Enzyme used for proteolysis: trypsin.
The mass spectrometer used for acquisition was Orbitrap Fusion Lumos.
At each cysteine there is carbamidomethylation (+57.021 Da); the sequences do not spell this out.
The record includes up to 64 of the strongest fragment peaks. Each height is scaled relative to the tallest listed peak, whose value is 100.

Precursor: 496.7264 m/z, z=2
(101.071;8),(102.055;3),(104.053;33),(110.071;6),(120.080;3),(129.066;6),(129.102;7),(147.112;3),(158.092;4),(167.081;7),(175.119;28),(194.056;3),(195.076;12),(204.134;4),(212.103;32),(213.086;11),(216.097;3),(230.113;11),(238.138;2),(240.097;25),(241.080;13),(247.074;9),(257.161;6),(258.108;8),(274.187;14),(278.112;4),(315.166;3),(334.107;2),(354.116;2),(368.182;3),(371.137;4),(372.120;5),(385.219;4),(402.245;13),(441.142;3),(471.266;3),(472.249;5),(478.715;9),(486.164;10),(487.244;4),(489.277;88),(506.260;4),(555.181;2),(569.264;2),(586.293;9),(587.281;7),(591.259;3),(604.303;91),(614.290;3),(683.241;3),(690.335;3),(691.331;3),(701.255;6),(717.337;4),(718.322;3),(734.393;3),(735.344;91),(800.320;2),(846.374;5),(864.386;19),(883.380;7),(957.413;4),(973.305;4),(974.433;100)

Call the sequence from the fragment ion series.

The precursor appears at m/z 496.7264 with charge 2+; its neutral mass is 991.438 Da.

The y ions, taken from the C-terminus, build up from water plus a proton (19.018):
y1 175.119: +156.101 = R
y2 274.187: +99.068 = V
y3 402.245: +128.058 = Q
y4 489.277: +87.032 = S
y5 604.303: +115.026 = D
y6 735.344: +131.041 = M
y7 864.386: +129.042 = E
Interval from the last y ion to the full peptide (MH+): 128.06 = Q

The spectrum is assigned to QEMDSQVR, calculated mass 991.439 Da.

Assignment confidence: almost certain
Annotated peaks: 175.119: y1 | 274.187: y2 | 402.245: y3 | 489.277: y4 | 604.303: y5 | 735.344: y6 | 864.386: y7 | 258.108: b2 | 158.092: y1-NH3 | 257.161: y2-NH3 | 385.219: y3-NH3 | 471.266: y4-H2O | 472.249: y4-NH3 | 586.293: y5-H2O | 587.281: y5-NH3 | 717.337: y6-H2O | 718.322: y6-NH3 | 846.374: y7-H2O | 240.097: b2-H2O | 241.080: b2-NH3 | 371.137: b3-H2O | 372.120: b3-NH3 | 486.164: b4-H2O | 701.255: b6-H2O | 800.320: b7-H2O | 101.071: a1 | 230.113: a2 | 216.097: int SQ | 247.074: int MD | 315.166: int SQV | 334.107: int MDS | 102.055: imm E | 104.053: imm M